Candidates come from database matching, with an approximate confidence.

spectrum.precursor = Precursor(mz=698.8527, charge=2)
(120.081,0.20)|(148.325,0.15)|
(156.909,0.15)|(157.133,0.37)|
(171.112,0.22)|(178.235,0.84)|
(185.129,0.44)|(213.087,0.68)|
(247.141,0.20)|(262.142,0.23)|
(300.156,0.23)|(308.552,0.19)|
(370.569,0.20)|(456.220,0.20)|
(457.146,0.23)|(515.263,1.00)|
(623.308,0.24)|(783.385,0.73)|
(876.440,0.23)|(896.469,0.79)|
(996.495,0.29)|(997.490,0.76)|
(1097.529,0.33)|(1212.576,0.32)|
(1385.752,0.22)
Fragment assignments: 262.142 -> y2 +DK, 783.385 -> y7, 896.469 -> y8 +L, 1097.529 -> y10 +NS, 1212.576 -> y11 +D, 185.129 -> b2 +LA, 300.156 -> b3 +D, 157.133 -> a2, 120.081 -> immonium F
Leading candidate: LADNSLSSSFIDK (prob. 90%)
Mods: none
Elemental formula: C60H97N15O23
Calculated monoisotopic mass: 1395.6882 Da
Precursor mass error: +1.9 ppm
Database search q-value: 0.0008
Protein: Uncharacterized protein LOC113497888 (LOC113497888, A0A7E5VYP0)
Residues: 1056-1068
Residues the ladder does not order: L1-A2, N4-S5, S7-I11, D12-K13

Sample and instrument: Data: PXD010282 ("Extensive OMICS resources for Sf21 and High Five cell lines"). Species listed for the study: Spodoptera frugiperda and Trichoplusia ni. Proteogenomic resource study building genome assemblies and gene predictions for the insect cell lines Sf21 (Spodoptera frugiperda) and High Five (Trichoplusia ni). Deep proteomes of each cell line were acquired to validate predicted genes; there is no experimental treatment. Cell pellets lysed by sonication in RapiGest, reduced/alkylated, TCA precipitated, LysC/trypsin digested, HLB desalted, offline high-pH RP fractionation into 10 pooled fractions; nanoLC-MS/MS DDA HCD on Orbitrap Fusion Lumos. The sample: strain: High Five; material: cells; extract: tryptic peptides, high pH reversed-phase prefractionated; method: MaxQuant Andromeda peak list, HCD FTMS. The digesting enzyme was trypsin. The peak lists were processed by MaxQuant, which moves fragments of known charge to their 1+ m/z.